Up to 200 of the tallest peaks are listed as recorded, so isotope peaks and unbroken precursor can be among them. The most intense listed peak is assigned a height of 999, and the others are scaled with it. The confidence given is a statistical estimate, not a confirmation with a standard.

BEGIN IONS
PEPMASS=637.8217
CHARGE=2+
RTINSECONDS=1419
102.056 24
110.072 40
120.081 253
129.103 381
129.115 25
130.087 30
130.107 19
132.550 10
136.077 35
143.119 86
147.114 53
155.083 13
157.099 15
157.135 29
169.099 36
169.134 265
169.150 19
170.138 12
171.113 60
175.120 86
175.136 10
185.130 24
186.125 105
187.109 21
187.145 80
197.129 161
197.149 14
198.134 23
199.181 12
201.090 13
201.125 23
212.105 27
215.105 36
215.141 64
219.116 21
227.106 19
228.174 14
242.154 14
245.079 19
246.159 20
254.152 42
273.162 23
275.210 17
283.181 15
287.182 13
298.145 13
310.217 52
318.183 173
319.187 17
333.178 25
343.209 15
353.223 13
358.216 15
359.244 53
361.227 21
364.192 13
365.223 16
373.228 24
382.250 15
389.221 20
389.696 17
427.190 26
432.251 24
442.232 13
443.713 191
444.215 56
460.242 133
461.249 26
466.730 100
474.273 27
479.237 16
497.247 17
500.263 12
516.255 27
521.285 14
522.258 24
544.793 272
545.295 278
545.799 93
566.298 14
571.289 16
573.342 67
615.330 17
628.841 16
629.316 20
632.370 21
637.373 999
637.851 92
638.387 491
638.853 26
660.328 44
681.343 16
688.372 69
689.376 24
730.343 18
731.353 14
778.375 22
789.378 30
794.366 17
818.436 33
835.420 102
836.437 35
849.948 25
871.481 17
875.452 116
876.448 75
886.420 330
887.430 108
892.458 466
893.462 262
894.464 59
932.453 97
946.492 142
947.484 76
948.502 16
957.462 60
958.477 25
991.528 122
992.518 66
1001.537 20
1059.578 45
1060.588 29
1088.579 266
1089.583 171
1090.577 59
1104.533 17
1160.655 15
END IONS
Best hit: GLFAPEAEPSEK [confident, 99%]
PTMs: none
Mass error: +7.7 ppm
Share of listed intensity explained: 24%
Order not fixed by the main ion series: G1-L2, A7-E8, P9-E11
Marked peaks:
- 147.11: y1
- 460.24: y4
- 660.33: y6
- 789.38: y7
- 886.42: y8
- 443.71: y8^2+
- 957.46: y9
- 479.24: y9^2+
- 1104.53: y10
- 171.11: b2
- 318.18: b3
- 389.22: b4
- 615.33: b6
- 129.10: y1-H2O
- 130.09: y1-NH3
- 442.23: y4-H2O
- 143.12: a2
- 361.23: a4
- 629.32: prec-NH3^2+
- 298.15: internal APE
- 102.06: immonium E
- 120.08: immonium F
- 130.11: y1-H2O isotope
- 319.19: b3 isotope
- 444.22: y8^2+ isotope
- 461.25: y4 isotope
- 887.43: y8 isotope
Further peaks fit a co-eluting peptide: GKPVGFDVDIAR [z=2] - y1 175.12, b2 186.13, y2 246.16, b3 283.18, y3 359.24, b4 382.25, y4 474.27, y5 573.34, y6 688.37, y8 892.46, y9 991.53, y10 1088.58

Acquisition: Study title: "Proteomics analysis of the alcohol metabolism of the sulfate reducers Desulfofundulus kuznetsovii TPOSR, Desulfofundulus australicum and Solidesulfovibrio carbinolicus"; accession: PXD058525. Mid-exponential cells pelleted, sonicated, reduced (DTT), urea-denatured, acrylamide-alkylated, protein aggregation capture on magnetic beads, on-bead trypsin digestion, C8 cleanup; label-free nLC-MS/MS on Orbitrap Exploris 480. Sample conditions: material: cells; genotype: wild type; treatment: electron donor: methanol; dose: 20 mM; medium: sulfate basal medium with cobalt and vitamin B12; time: mid-exponential phase. Proteolysis: trypsin. Setup: Orbitrap Exploris 480, HCD.